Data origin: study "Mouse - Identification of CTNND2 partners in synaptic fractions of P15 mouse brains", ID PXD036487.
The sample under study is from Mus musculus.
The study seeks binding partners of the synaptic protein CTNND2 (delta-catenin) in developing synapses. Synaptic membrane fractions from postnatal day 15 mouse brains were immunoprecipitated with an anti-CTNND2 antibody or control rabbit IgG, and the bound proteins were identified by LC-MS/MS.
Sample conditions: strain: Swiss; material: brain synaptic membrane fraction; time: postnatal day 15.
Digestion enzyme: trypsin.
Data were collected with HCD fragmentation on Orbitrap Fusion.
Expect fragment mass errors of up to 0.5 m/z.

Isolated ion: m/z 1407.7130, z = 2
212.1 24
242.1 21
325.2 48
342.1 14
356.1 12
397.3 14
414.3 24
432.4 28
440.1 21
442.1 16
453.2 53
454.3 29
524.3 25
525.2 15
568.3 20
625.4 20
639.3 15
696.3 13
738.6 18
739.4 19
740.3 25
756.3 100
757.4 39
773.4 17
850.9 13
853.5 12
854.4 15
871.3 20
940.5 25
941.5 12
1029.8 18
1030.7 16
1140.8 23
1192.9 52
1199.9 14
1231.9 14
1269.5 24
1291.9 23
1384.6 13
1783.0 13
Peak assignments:
- 432.4: y4
- 756.3: y7
- 871.3: y8
- 1783.0: y16
- 242.1: b2
- 442.1: b4
- 1291.9: b23++
- 739.4: y7-NH3
- 853.5: y8-H2O
- 854.4: y8-NH3
- 773.4: b7-NH3
- 414.3: a4 or y4-H2O
- 757.4: y7 13C
Likeliest peptide: LQEAANYIESPDRETILDPNLQATL
ID confidence: 90%
Backbone bonds with an ion: 7 of 24
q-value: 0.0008
Protein: Neuron navigator 1 (Nav1, Q8CH77)
Location: 1851-1875